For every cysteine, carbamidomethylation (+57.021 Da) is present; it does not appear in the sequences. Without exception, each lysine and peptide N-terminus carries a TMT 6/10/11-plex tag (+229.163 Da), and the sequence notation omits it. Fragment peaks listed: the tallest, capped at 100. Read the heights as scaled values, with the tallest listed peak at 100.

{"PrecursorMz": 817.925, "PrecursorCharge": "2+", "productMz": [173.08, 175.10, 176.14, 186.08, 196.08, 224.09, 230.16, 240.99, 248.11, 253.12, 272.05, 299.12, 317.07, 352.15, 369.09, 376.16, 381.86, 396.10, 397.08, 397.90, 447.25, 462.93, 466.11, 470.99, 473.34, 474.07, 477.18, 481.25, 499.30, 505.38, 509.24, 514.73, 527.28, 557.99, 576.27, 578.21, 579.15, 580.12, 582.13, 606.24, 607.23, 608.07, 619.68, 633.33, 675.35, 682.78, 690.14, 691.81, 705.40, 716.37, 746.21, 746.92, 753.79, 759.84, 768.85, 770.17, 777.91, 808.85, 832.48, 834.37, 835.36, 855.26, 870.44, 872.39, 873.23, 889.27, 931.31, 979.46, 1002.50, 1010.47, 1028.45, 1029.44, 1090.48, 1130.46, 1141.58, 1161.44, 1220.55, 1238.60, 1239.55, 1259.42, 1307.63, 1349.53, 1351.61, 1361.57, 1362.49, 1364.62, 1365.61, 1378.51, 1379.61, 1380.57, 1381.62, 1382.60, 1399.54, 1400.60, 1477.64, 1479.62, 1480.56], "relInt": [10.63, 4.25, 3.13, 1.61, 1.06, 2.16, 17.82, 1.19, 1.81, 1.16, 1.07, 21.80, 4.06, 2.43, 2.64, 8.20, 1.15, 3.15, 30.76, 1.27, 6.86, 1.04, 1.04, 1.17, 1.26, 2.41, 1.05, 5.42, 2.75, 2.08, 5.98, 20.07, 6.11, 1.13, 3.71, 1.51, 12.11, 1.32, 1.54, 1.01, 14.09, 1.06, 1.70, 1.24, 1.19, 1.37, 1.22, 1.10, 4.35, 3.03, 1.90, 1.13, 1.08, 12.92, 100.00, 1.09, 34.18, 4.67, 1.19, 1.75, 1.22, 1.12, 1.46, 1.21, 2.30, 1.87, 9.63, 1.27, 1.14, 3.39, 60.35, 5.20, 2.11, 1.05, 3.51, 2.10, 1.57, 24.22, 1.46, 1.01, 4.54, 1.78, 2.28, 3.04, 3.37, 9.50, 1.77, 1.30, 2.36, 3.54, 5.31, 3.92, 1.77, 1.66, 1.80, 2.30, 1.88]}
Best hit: S[Phospho]PLPPEEEAK
ID confidence: near certain, 99%
Modified residues: phosphorylation on S1 | Molecular formula: C64[13C]8H118N13[15N]2O25P | Share of listed intensity explained: 58% | Bonds covered: 8 of 9 | Taxon: Homo sapiens | Neutral mass: 1633.835 Da
Peak annotations:
m/z 369.09: a1
m/z 376.16: y1
m/z 396.10: b2-H3PO4
m/z 397.08: b1
m/z 397.90: b1 isotope
m/z 447.25: y2
m/z 509.24: b3-H3PO4
m/z 514.73: y7(2+)
m/z 576.27: y3
m/z 579.15: a3
m/z 606.24: b4-H3PO4
m/z 607.23: b3
m/z 608.07: b3 isotope
m/z 705.40: y4
m/z 768.85: prec-H3PO4(2+)
m/z 808.85: prec-H2O(2+)
m/z 832.48: b6-H3PO4
m/z 931.31: y6
m/z 1010.47: y7-H2O
m/z 1028.45: y7
m/z 1029.44: y7 isotope
m/z 1090.48: b8-H3PO4
m/z 1141.58: y8
m/z 1161.44: b9-H3PO4
m/z 1238.60: y9
m/z 1239.55: y9 isotope

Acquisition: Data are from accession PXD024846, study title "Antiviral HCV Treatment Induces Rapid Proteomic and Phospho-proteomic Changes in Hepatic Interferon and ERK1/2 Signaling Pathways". Species of origin: Homo sapiens. The sample: material: liver biopsy; clinical group: chronic hepatitis C virus infection; treatment: before and after direct-acting antiviral therapy mixed in TMT plex. The mass spectrometer used for acquisition was Orbitrap Fusion. Fragment tolerance: 0.5 m/z.